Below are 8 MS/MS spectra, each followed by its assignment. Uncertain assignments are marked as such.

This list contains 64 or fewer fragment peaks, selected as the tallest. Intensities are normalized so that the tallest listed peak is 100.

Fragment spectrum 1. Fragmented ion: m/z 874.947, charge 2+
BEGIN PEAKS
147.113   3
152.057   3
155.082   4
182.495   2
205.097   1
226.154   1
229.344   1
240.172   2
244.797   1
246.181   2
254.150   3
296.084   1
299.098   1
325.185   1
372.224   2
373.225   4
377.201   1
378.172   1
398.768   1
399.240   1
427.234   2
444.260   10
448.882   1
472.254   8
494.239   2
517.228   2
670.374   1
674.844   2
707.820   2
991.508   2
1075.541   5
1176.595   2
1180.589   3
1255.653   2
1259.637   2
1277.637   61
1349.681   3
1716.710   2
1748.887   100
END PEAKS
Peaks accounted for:
p+ 1748.887
y11+ 1277.637
a5+ 444.260
b5+ 472.254
b2+ 155.082
b3+ 254.150
y10+ 1180.589
y1+ 147.113
y11-H2O+ 1259.637
y2+ 246.181
y12++ 674.844
a3+ 226.154
Rank 1: GPVFAPPYEPLPESVK + a sodium ion in place of a proton (+21.982 Da) (site open)
P(correct): 40%

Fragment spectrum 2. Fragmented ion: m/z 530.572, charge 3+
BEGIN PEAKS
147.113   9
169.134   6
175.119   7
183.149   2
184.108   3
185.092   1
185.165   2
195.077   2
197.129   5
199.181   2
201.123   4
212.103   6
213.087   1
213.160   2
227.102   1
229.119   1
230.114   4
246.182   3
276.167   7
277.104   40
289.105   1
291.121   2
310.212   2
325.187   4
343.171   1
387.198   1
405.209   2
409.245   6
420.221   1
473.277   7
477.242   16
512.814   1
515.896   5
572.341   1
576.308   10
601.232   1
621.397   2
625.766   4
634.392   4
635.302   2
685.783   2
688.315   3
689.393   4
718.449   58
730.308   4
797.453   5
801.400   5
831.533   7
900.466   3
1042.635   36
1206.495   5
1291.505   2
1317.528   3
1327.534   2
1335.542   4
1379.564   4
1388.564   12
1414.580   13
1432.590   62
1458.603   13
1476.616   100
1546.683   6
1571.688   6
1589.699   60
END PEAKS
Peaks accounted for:
y12+ 1476.616
p+ 1589.699
y12-H2O+ 1458.603
y1+ 175.119
y2+ 276.167
y10++ 625.766
y11+ 1379.564
y3+ 405.209
y5+ 635.302
a2+ 183.149
y3-H2O+ 387.198
Rank 1: LPETSLFETEETR with a calcium ion in place of two protons (+37.947 Da) (unlocalised)
P(correct): 90%
Protein match: Lysine--tRNA ligase (Kars1, Q99MN1) | Organism: Mus musculus

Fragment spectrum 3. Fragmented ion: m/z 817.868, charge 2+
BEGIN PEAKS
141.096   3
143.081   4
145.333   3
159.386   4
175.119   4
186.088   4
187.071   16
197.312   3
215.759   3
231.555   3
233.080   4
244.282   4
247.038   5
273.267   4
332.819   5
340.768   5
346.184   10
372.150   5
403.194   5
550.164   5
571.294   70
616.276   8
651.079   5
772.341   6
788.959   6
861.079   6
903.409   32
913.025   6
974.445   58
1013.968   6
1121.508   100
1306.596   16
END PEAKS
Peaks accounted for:
y9+ 1121.508
y5+ 571.294
y8+ 974.445
y7+ 903.409
internal-GE 187.071
y11+ 1306.596
y3+ 346.184
y6-NH3+ 772.341
internal-GEGQ 372.150
internal-GQ 186.088
y1+ 175.119
b2+ 143.081
Rank 1: AAGEGQFANW[Dioxidation]PQGNR
P(correct): 90%
Explained intensity: 78% | Backbone bonds with an ion: 8 of 14 | Protein match: Putative gag-pol protein (gag-pol, A0A346I7J8) | Organism: Mus musculus | Order not fixed by the main ion series: G3-E4, G5-Q6, N9-W10, P11-Q12, G13-N14

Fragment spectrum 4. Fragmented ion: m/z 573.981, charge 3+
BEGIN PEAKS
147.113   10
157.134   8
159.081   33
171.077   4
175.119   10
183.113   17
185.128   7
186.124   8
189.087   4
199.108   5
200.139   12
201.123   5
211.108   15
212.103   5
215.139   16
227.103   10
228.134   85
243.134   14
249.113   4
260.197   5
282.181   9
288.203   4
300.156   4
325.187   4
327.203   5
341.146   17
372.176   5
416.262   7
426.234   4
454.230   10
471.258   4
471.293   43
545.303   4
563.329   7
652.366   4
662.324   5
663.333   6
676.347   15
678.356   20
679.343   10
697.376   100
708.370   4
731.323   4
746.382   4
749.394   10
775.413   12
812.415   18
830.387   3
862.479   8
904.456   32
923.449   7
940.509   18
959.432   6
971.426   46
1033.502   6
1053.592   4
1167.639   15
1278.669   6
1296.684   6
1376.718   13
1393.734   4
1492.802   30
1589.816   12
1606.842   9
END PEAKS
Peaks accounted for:
b2+ 228.134
y4+ 471.293
y13+ 1492.802
y8+ 940.509
y7+ 812.415
internal-PEN 341.146
b2-NH3+ 211.108
y10+ 1167.639
y12-NH3+ 1376.718
y14-NH3+ 1589.816
a2+ 200.139
y1+ 147.113
internal-PENL 454.230
internal-PE 227.103
y14+ 1606.842
y11-H2O+ 1278.669
y11+ 1296.684
internal-PE-CO 199.108
internal-PN 212.103
y2+ 260.197
b3+ 327.203
y9+ 1053.592
internal-PNI 325.187
internal-NLKD 471.258
y12+ 1393.734
Rank 1: LNVPENLKDPEPNIK
P(correct): 99%
Explained intensity: 43% | Backbone bonds with an ion: 11 of 14 | Protein match: Microtubule-associated protein 1B (Map1b, P14873) | Organism: Mus musculus | Order not fixed by the main ion series: D9-E11, P12-N13

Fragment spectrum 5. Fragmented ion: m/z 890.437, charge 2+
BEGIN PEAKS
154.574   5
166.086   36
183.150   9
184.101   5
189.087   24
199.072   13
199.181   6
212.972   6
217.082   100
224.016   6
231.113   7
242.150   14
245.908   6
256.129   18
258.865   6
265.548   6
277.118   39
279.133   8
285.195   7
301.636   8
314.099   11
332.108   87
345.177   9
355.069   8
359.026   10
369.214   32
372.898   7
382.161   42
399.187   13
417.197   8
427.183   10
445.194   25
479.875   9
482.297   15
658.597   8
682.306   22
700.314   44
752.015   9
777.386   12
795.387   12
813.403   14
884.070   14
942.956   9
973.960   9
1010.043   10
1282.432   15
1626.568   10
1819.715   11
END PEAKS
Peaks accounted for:
b2+ 217.082
b3+ 332.108
b7+ 700.314
y3+ 382.161
y2-H2O+ 277.118
y1+ 166.086
internal-LPSA 369.214
b4+ 445.194
a2+ 189.087
b7-H2O+ 682.306
internal-PSA 256.129
internal-PSAIL 482.297
b8+ 813.403
internal-LQ 242.150
b2-H2O+ 199.072
b8-H2O+ 795.387
b3-H2O+ 314.099
b4-H2O+ 427.183
internal-TSGV 345.177
a4+ 417.197
Rank 1: ESDLPSAILQTSGVSEF
P(correct): 90%
Explained intensity: 70% | Backbone bonds with an ion: 7 of 16 | Order not fixed by the main ion series: E1-S2, P5-A7, L9-V14, S15-E16

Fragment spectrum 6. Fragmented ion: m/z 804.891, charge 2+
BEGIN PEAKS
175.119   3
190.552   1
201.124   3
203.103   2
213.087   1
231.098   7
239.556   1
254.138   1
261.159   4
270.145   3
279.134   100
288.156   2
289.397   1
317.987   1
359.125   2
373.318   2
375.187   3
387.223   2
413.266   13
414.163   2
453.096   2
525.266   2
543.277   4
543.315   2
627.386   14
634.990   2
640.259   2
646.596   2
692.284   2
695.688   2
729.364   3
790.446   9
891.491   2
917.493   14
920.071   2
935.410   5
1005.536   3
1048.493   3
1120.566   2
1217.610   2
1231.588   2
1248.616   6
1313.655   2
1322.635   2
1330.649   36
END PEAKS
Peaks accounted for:
y2+ 279.134
b13+ 1330.649
b9+ 917.493
y8+ 935.410
b6-H2O+ 543.277
b3-H2O+ 270.145
internal-SI 201.124
y9+ 1048.493
b4+ 375.187
internal-PDSN 414.163
y6+ 692.284
internal-ISSV 387.223
b3+ 288.156
internal-DP 213.087
Rank 1: SSISSVLKDPDSNPY
P(correct): 90%
Explained intensity: 64% | Backbone bonds with an ion: 6 of 14 | Order not fixed by the main ion series: S1-I3, S5-V6, K8-D9, P10-N13, P14-Y15

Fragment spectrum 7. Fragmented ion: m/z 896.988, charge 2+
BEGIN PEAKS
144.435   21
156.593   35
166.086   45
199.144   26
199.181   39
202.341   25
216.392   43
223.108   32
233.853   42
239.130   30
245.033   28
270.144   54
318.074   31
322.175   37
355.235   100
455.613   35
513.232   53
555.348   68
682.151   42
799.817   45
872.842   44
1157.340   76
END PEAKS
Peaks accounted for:
b3+ 355.235
b5+ 555.348
y1+ 166.086
a2+ 199.181
y3+ 322.175
y2+ 223.108
Rank 1: LLQISPSSGTTVTSVVGF
P(correct): 90%
Explained intensity: 34% | Backbone bonds with an ion: 5 of 17 | Order not fixed by the main ion series: L1-Q3, I4-S5, P6-V15

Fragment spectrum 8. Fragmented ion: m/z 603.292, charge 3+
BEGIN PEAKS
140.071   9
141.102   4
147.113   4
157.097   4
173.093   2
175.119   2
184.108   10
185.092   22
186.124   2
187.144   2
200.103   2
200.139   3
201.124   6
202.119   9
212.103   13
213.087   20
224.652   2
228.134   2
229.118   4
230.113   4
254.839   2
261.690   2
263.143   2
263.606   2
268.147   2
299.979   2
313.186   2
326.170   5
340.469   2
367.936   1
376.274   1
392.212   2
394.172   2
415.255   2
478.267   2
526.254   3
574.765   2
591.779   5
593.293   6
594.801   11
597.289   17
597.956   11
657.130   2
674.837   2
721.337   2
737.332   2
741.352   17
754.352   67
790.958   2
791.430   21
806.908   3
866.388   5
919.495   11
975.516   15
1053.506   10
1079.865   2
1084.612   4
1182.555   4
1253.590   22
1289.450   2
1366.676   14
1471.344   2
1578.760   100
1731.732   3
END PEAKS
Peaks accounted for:
y13+ 1578.760
y5+ 754.352
y10+ 1253.590
b2-NH3+ 213.087
y12++ 741.352
p-H2O+++ 597.289
y11+ 1366.676
b2-H2O+ 212.103
y8+ 1053.506
a2+ 202.119
internal-DL-CO 201.124
internal-PDL 326.170
y9++ 591.779
internal-DL 229.118
b2+ 230.113
y9+ 1182.555
internal-PDLAE 526.254
y1+ 175.119
y11-H2O++ 674.837
internal-GK 186.124
Rank 1: QTPDLAENGKPW[Dioxidation]TYR
P(correct): 85%
Explained intensity: 62% | Backbone bonds with an ion: 8 of 14 | Protein match: Myb-binding protein 1A (Mybbp1a, Q7TPV4) | Organism: Mus musculus | Order not fixed by the main ion series: Q1-T2, N8-K10, P11-Y14

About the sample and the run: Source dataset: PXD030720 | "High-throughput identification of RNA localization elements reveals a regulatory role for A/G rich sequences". Organism(s): Mus musculus. Protease used: trypsin. The peptides were measured on Q Exactive HF. Charge deconvolution was applied to those fragments whose charge was readable.